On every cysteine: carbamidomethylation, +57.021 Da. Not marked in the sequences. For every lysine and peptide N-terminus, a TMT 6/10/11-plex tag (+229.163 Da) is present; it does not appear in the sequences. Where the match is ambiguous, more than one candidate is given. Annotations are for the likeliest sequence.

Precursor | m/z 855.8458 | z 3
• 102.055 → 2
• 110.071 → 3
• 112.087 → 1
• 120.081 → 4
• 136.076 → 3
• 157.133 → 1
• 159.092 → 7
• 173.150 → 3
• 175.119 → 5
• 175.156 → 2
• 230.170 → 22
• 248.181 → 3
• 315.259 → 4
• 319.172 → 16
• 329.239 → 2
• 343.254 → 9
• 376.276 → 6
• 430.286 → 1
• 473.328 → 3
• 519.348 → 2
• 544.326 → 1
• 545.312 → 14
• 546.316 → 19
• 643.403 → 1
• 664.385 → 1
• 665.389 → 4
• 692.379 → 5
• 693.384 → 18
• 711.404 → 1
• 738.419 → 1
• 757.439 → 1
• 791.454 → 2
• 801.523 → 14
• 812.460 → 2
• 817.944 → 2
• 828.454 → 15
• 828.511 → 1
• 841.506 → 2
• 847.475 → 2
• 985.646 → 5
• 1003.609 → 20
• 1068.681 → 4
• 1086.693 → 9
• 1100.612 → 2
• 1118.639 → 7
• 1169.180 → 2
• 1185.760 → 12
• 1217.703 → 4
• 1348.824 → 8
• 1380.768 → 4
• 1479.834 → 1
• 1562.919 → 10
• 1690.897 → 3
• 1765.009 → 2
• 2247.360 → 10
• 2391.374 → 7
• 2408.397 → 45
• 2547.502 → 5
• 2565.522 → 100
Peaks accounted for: y1+ +R 175.119; y3+ +SG 319.172; y5+ +KD 791.454; y7+ +VL 1003.609; y8+ +D 1118.639; y9+ +V 1217.703; y10+ +Y 1380.768; y11+ +V 1479.834; y14+ +LAT 1765.009; b1+ +V 329.239; b3+ +KD 801.523; b5+ +LA 985.646; b6+ +T 1086.693; b7+ +V 1185.760; b8+ +Y 1348.824; b10+ +VD 1562.919; b14+ 2247.360; y13-NH3++ 817.944; b6-H2O+ 1068.681; parent+ 2565.522; R-NH3 immonium 112.087; Y immonium 136.076; tag ion 230.170
Putative peptide: VKDLATVYVDVLKDSGR
Confidence: 99%
Calculated mass: 2564.5146 Da | Mass error: +0.4 ppm | Explained intensity: 56% | Cleavages seen: 11 of 16 | Protein: Apolipoprotein A-I (APOA1, P02647) | Location: 35-51 | Species: Homo sapiens | Precursor neutral mass: 2564.516 Da | Stretches of unproven order: K2-D3, L4-A5, V11-L12, K13-D14, S15-G16

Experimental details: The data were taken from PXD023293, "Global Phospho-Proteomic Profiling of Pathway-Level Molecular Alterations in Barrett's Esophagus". The sample derives from Homo sapiens. The sample: material: esophageal biopsy; multiplexed: Barrett's esophagus, paired adjacent normal and non-Barrett's control biopsies. The protein sample was treated with trypsin for digestion. Source instrument: Q Exactive HF-X. Fragment m/z values are singly charged equivalents where a charge could be assigned, and as recorded otherwise.